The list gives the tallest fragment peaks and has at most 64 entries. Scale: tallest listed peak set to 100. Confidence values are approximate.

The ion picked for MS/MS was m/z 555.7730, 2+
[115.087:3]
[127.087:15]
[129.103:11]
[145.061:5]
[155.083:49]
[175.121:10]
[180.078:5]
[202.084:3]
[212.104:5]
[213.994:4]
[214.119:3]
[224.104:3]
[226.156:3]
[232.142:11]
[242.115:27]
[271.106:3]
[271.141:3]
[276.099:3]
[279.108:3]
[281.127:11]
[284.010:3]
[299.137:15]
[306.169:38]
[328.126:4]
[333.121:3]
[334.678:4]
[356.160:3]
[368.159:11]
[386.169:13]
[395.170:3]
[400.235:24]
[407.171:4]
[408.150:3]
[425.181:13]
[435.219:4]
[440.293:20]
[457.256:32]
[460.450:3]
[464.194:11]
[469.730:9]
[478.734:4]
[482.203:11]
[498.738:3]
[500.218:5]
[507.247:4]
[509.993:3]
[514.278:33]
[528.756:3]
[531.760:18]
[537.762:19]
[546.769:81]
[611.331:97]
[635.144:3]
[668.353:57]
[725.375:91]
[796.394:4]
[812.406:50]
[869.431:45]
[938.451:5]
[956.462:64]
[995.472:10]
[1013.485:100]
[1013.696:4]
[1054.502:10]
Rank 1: PGSGSGGPGGPAGR
Assignment confidence: 99%
Runners-up: none
Calculated monoisotopic mass: 1109.5214 Da
Mass error: +9.1 ppm
Bond coverage: 12 of 13
Protein: CCR4-NOT transcription complex subunit 11 (CNOT11, Q9UKZ1)
Protein positions: 47-60
Taxon: Homo sapiens
Order taken from the database: P11-A12
Assigned peaks:
ion	m/z
y1	175.121
y2	232.142
y4	400.235
y5	457.256
y6	514.278
y7	611.331
y7++	306.169
y8	668.353
y8++	334.678
y9	725.375
y10	812.406
y11	869.431
y11++	435.219
y12	956.462
y12++	478.734
y13	1013.485
y13++	507.247
b2	155.083
b3	242.115
b4	299.137
b5	386.169
b7	500.218
y12-H2O	938.451
y12-H2O++	469.730
y13-H2O	995.472
b3-H2O	224.104
b4-H2O	281.127
b5-H2O	368.159
b6-H2O	425.181
b7-H2O	482.203
a2	127.087
a3	214.119
a4	271.141
precursor-H2O++	546.769
internal-GS	145.061
internal-GSG	202.084
internal-GGP	212.104

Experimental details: Source organism: Homo sapiens. Fragmentation used: HCD.